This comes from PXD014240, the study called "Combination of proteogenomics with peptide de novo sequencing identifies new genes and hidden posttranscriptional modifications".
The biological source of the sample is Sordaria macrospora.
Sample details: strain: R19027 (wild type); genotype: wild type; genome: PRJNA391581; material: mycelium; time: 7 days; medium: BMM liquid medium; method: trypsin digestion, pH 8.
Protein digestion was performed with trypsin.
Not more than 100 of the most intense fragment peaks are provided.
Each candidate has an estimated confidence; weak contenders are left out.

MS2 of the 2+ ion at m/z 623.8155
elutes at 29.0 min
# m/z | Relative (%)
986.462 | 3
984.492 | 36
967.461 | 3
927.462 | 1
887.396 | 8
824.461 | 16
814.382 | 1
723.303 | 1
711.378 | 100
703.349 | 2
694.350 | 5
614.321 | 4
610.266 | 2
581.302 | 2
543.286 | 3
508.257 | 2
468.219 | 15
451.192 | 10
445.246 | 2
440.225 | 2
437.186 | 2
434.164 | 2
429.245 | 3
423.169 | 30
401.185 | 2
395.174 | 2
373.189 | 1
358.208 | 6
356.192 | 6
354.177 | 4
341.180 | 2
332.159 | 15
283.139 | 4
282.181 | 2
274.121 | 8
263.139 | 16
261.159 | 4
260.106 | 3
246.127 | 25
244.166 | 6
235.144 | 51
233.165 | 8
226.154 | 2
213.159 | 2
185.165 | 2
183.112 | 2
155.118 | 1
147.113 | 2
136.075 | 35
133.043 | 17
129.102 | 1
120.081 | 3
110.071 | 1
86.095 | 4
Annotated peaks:
147.11 y1
244.17 y2
358.21 y3
429.25 y4
543.29 y5
614.32 y6
711.38 y7
356.19 y7^2
824.46 y8
984.49 y9
263.14 b2
423.17 b3
129.10 y1-H2O
226.15 y2-H2O
341.18 y3-NH3
694.35 y7-NH3
967.46 y9-NH3
235.14 a2
395.17 a3
246.13 int C[+57.0215]L-CO
260.11 int VC[+57.0215]
274.12 int C[+57.0215]L
282.18 int LPA
283.14 int PAN
354.18 int PANA
373.19 int VC[+57.0215]L
468.22 int PANAN
86.10 imm(L/I)
133.04 imm(C(cam))
136.08 imm(Y)
Putative IDs:
  YVC[+57.0215]LPANANPK [0.99]
Mods: carbamidomethylation on C3; Chemical formula: C55H87N15O16S; Calculated monoisotopic mass: 1245.6176 Da; Share of listed intensity explained: 84%; Protein: Uncharacterized protein (SMACR_07978, A0A8S8ZTL5); Peptide ends: one end was not made by the enzyme